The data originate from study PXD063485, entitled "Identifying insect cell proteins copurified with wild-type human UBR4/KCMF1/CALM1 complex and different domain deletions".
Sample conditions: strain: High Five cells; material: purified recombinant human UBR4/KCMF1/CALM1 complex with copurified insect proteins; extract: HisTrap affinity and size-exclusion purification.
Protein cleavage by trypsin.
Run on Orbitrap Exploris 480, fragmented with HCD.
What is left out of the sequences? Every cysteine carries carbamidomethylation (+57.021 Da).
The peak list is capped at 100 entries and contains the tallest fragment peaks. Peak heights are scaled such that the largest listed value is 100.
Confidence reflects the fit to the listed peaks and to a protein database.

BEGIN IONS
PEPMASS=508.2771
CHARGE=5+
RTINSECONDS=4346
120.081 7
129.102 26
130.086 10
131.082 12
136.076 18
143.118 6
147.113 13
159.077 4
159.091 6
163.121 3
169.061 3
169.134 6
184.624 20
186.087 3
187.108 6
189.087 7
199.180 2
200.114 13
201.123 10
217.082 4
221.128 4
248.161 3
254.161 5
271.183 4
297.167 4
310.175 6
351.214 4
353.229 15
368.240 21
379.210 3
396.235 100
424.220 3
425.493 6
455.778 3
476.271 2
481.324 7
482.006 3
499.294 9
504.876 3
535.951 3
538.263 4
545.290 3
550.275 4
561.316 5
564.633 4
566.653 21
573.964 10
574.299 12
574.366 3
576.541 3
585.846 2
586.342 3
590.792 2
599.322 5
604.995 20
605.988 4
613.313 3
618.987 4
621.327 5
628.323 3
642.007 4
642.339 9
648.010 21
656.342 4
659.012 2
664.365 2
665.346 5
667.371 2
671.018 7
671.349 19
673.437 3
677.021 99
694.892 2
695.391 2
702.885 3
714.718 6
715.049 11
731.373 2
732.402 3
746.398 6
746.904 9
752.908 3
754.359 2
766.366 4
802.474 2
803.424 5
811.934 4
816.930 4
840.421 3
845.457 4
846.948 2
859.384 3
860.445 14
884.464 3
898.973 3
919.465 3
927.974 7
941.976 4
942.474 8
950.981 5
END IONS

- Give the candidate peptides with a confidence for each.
  [Carbamyl]-RPVISEDERLELLRLHNNYK (fairly confident, 90%)

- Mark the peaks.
  * 129.102 = y1-H2O+
* 130.086 = y1-NH3+
* 136.076 = imm. Y
* 147.113 = y1+
* 189.087 = internal SE-CO
* 200.114 = b1+
* 201.123 = internal IS
* 217.082 = internal SE
* 297.167 = b2+
* 310.175 = y2+
* 368.240 = a3+
* 379.210 = b3-NH3+
* 396.235 = b3+
* 424.220 = y3+
* 504.876 = precursor-NH3^5
* 538.263 = y4+
* 566.653 = y13+++
* 585.846 = y9++
* 586.342 = y9++ 13C
* 604.995 = y14+++
* 648.010 = y15+++
* 667.371 = b16+++
* 677.021 = y16+++
* 714.718 = y17+++
* 715.049 = y17+++ 13C
* 840.421 = b7+

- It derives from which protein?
  Small ribosomal subunit protein mS26 (LOC113502144, A0A7E5WF71), residues 41 to 60.

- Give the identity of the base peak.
  The peak at m/z 396.235 comes from b3+, that is, the first 3 residues (RPV), charge 1+.